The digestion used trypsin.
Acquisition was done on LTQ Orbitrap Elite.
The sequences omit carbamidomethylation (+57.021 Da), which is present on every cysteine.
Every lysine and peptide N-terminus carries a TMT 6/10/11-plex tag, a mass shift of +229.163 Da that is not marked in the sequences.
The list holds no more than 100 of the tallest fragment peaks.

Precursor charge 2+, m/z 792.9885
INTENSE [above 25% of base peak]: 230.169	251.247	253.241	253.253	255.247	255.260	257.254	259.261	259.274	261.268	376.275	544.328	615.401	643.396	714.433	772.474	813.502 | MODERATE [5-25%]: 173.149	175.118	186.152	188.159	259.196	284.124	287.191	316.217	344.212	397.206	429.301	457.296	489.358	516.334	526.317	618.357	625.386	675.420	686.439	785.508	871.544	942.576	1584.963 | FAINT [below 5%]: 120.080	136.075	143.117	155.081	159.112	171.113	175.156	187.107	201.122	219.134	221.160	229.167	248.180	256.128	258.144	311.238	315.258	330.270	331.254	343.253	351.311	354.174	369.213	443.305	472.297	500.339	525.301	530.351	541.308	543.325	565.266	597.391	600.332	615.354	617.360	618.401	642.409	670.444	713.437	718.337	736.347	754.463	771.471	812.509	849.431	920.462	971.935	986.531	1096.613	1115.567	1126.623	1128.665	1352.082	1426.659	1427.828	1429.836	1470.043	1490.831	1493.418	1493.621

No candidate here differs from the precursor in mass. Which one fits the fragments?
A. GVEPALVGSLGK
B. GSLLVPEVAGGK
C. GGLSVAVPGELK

C; GGLSVAVPGELK.

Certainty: very strong
Peak identities:
mz,ion
230.169,whole tag
258.144,internal-GLS
259.196,a1
284.124,internal-PGE
287.191,b1
316.217,a2
344.212,b2
376.275,y1
397.206,internal-PGEL
429.301,a3
457.296,b3
489.358,y2
516.334,a4
526.317,b4-H2O
544.328,b4
615.401,a5
618.401,y3
625.386,b5-H2O
643.396,b5
675.420,y4
686.439,a6
714.433,b6
754.463,y5-H2O
772.474,y5
785.508,a7
813.502,b7
871.544,y6
942.576,y7
1096.613,b10
1584.963,parent